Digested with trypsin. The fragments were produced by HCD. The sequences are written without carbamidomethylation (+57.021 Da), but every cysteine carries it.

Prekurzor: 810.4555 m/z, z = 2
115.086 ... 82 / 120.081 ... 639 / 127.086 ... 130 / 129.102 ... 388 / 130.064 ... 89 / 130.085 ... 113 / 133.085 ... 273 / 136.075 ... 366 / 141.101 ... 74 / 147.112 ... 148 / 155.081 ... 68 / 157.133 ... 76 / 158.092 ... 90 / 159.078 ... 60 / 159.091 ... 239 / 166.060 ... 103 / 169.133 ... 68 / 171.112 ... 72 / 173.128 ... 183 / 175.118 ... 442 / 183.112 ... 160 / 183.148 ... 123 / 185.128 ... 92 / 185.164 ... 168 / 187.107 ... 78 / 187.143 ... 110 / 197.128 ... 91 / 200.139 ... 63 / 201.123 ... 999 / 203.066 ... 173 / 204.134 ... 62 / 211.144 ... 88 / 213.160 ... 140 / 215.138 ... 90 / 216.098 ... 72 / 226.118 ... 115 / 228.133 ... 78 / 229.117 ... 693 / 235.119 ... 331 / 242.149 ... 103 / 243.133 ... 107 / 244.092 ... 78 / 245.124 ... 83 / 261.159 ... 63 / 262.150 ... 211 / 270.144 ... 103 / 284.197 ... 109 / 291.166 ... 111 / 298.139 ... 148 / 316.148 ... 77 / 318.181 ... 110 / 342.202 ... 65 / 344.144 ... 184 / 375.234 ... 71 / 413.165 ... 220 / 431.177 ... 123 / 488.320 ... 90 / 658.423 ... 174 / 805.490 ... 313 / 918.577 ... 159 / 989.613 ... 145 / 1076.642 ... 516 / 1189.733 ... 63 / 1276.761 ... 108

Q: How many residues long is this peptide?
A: Length: 15 residues.

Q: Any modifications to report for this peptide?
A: Negative.

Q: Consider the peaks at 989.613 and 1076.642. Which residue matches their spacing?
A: A gap of 87.029 fits serine (S), residue mass 87.032.

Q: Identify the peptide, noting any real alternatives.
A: DLDSISALFGLLISR
ID confidence: firm

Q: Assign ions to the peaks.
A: 120.081: immonium F, 157.133: int(AL-CO), 158.092: y1-NH3+, 159.078: int(SA), 171.112: int(GL), 175.118: y1+, 185.128: int(AL), 201.123: a2+, 203.066: int(DS), 229.117: b2+, 245.124: y2-NH3+, 261.159: int(LF), 262.150: y2+, 284.197: int(GLL), 316.148: a3+, 318.181: int(LFG), 344.144: b3+, 375.234: y3+, 413.165: b4-H2O+, 431.177: b4+, 488.320: y4+, 658.423: y6+, 805.490: y7+, 918.577: y8+, 989.613: y9+, 1076.642: y10+, 1189.733: y11+, 1276.761: y12+

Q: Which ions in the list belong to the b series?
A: b2, b3 and b4.

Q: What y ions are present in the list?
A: y1, y2, y3, y4, y6, y7, y8, y9, y10, y11 and y12.